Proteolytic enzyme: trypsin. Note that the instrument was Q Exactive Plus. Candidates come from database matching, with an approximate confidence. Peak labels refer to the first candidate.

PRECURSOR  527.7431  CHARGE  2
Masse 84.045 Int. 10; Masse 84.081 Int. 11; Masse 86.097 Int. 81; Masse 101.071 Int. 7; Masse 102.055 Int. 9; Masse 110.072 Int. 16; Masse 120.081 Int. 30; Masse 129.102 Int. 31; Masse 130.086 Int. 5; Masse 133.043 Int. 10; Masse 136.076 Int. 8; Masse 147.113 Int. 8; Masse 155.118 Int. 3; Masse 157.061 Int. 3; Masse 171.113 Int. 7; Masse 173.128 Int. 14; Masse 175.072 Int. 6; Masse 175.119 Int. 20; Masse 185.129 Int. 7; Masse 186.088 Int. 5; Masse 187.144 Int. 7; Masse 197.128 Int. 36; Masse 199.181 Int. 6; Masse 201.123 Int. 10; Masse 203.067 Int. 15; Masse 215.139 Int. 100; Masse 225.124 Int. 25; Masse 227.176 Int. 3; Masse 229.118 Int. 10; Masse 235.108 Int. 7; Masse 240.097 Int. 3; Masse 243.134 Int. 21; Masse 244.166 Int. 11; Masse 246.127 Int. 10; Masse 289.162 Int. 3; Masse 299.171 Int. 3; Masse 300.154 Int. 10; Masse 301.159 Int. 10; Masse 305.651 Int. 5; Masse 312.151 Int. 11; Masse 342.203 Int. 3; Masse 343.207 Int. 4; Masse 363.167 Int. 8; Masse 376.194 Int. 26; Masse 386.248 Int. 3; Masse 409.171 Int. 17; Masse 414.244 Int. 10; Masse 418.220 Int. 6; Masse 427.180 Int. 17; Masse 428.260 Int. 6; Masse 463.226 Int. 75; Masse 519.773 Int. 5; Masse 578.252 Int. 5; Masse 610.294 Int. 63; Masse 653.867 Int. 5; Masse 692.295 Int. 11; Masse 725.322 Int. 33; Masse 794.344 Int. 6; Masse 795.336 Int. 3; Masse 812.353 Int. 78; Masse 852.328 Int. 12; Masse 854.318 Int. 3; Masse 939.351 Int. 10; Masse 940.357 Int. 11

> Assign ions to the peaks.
[(175.12, "y1"), (289.16, "y2"), (376.19, "y3"), (463.23, "y4"), (610.29, "y5"), (305.65, "y5 2+"), (725.32, "y6"), (363.17, "y6 2+"), (812.35, "y7"), (243.13, "b2"), (794.34, "y7-H2O"), (225.12, "b2-H2O"), (427.18, "b4-H2O"), (102.06, "a1"), (215.14, "a2"), (157.06, "SS-H2O internal"), (175.07, "SS internal"), (203.07, "SD internal"), (235.11, "FS internal"), (84.05, "immonium E-H2O"), (86.10, "immonium L/I"), (120.08, "immonium F")]

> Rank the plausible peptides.
- ELSDFSSNR [confident]
Probably co-isolated: LSC[Carbamidomethyl]NC[Carbamidomethyl]GWR, charge 2, m/z 526.72; its peaks: b2 201.12, y3 418.22, y4 578.25, y5 692.30, y6 852.33, y7 939.35